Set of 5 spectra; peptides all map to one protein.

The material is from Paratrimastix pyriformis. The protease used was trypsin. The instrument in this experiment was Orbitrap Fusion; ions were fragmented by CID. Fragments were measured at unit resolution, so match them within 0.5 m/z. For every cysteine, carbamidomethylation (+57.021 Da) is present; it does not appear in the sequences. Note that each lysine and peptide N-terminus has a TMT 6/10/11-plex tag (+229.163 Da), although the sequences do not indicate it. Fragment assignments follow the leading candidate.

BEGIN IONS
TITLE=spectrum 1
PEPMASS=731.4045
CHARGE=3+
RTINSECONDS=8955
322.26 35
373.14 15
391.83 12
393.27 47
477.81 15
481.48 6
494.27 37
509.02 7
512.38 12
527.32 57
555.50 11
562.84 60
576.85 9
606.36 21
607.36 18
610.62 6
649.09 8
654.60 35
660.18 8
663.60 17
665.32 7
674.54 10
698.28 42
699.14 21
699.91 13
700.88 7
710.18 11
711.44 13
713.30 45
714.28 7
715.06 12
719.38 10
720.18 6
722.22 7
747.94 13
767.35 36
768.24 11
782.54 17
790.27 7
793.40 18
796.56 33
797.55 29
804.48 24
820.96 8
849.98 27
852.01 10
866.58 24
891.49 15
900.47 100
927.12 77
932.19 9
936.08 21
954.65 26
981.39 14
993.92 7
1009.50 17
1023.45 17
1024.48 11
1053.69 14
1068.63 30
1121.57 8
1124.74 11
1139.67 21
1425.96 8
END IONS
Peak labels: 900.47 is b16++; 927.12 is b17-H2O++; 562.84 is b10++; 527.32 is b9++ or a3+; 393.27 is y3+; 713.30 is b13++; 494.27 is y4+; 767.35 is y6+; 322.26 is y2+; 654.60 is b4+; 1068.63 is y9+; 849.98 is b15++; 954.65 is b8+; 866.58 is y7+; 606.36 is b11++; 1139.67 is y10+; 936.08 is b17++; 793.40 is b14++; 782.54 is b6+; 1009.50 is b18++; 981.39 is y8+; 1053.69 is b9+; 711.44 is b5+; 555.50 is b3+; 768.24 is y6+ 13C; 1124.74 is b10+; 1425.96 is b13+; 1121.57 is y10-H2O+
Top candidate: VLIVGAGDVASDVCLTAFR
Match confidence: confident

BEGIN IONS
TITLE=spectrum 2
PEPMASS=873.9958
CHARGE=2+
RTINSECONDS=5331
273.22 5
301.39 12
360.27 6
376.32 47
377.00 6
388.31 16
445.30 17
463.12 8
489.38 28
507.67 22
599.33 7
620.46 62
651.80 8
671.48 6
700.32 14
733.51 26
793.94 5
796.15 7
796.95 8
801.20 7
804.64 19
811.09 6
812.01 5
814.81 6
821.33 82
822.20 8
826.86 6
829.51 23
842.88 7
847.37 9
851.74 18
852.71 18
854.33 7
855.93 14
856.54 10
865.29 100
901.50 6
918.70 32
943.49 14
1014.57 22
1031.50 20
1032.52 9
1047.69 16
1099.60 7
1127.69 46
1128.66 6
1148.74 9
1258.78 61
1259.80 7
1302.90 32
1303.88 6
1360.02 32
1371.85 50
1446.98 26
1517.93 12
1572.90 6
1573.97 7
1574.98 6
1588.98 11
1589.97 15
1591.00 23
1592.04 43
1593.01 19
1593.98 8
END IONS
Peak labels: 865.29 is p-H2O++; 620.46 is y3+; 1258.78 is b11+; 1371.85 is b12+; 376.32 is y1+; 1127.69 is b10+; 1360.02 is y11+; 1302.90 is y10+; 918.70 is y6+; 489.38 is y2+; 733.51 is y4+; 1446.98 is y12+; 829.51 is b7+; 1014.57 is b9+; 804.64 is y5+; 445.30 is b3+; 388.31 is b2+; 1047.69 is y7+; 943.49 is b8+; 700.32 is b6+; 301.39 is b1+; 1148.74 is y8+; 599.33 is b5+; 1099.60 is a10+; 1259.80 is b11+ 13C; 1303.88 is y10+ 13C; 671.48 is y11-H2O++; 1128.66 is b10+ 13C; 360.27 is a2+; 273.22 is a1+
Top candidate: ASGPGTENAIMIK
Match confidence: confident

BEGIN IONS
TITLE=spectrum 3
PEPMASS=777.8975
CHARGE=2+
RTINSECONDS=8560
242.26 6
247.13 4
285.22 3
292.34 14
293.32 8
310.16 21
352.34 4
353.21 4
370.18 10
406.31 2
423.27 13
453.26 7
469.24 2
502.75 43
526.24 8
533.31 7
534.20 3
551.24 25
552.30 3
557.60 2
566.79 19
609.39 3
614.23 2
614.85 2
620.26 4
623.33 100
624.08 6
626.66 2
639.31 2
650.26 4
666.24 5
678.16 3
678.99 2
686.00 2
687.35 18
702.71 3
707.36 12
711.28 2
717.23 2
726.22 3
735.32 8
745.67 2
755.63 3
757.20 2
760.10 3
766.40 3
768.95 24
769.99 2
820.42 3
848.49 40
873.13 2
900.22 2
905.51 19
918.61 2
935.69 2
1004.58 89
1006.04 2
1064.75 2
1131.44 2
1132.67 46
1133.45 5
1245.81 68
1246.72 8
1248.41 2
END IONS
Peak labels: 1004.58 is b7+; 1245.81 is b9+; 1132.67 is b8+; 848.49 is b5+; 551.24 is y4+; 768.95 is p-H2O++; 310.16 is y2+; 905.51 is b6+; 423.27 is y3+; 707.36 is y6+ or a4+; 735.32 is b4+; 1246.72 is b9+ 13C; 533.31 is y4-H2O+; 620.26 is b3+; 552.30 is y4+ 13C; 534.20 is y4-H2O+ 13C
Top candidate: MMQDLGVQIQY
Match confidence: confident

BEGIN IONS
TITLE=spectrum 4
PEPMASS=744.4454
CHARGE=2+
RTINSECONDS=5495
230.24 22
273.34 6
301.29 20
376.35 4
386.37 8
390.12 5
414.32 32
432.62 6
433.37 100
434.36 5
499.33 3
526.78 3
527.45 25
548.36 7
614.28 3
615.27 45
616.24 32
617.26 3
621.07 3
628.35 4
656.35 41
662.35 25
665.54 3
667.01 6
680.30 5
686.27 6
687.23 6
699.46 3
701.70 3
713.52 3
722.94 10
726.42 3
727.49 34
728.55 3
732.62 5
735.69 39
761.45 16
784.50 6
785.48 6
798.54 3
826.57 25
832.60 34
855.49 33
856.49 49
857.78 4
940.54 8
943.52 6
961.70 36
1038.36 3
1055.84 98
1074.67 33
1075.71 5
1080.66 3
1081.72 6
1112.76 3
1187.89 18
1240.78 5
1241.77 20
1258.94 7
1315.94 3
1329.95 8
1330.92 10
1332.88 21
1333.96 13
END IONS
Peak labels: 433.37 is y2+; 1055.84 is b8+; 656.35 is b4+; 735.69 is p-H2O++; 961.70 is y7+; 832.60 is y6+; 727.49 is b5+; 1074.67 is y8+; 414.32 is b2+; 662.35 is y4+; 826.57 is b6+; 527.45 is b3+; 301.29 is b1+; 1187.89 is y9+; 761.45 is y5+; 386.37 is a2+; 940.54 is b7+; 548.36 is y3+; 273.34 is a1+; 943.52 is y7-H2O+; 434.36 is y2+ 13C; 1075.71 is y8+ 13C; 376.35 is y1+; 728.55 is b5+ 13C; 1112.76 is b9+
Top candidate: AIIEAVNDGK
Match confidence: confident

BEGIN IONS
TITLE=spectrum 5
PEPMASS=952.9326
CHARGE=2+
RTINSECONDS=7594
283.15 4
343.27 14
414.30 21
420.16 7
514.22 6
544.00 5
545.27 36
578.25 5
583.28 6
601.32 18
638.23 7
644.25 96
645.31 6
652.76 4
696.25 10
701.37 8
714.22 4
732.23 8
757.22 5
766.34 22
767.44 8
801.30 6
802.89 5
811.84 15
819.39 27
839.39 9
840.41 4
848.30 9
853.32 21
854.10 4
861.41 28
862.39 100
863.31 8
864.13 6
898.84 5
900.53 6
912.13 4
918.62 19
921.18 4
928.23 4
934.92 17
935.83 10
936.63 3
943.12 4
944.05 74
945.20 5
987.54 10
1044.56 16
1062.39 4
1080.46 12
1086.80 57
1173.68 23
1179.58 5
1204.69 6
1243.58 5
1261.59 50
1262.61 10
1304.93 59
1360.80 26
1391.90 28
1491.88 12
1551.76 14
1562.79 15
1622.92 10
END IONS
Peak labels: 644.25 is b4+; 944.05 is p-H2O++; 1304.93 is b11+; 1086.80 is b9+; 1261.59 is y12+; 545.27 is b3+; 861.41 is b6+; 1391.90 is b12+; 819.39 is y7+; 1360.80 is y13+; 1173.68 is b10+; 414.30 is b2+; 918.62 is b7+; 601.32 is y5+; 1044.56 is y10+; 1562.79 is y15+; 343.27 is b1+; 1551.76 is b13+; 1491.88 is y14+; 1622.92 is b14+; 1262.61 is y12+ 13C; 987.54 is y9+; 732.23 is y6+; 701.37 is b5+; 514.22 is y4+; 583.28 is y5-H2O+; 801.30 is y7-H2O+; 900.53 is b7-H2O+; 1204.69 is y11+; 645.31 is b4+ 13C; 1243.58 is y12-H2O+; 283.15 is y2+; 714.22 is y6-H2O+
Top candidate: IAMVGCGPASMSCATY
Match confidence: confident

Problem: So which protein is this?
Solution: dihydropyrimidine dehydrogenase (NADP(+)) (PAPYR_2780, A0ABQ8UP25).

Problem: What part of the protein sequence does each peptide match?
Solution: IAMVGCGPASMSCATY (185-200), MMQDLGVQIQY (242-252), VLIVGAGDVASDVCLTAFR (329-347), AIIEAVNDGK (479-488), ASGPGTENAIMIK (541-553).

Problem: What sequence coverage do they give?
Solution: Of the 1051 residues in the protein, the peptides cover 69, or 7%.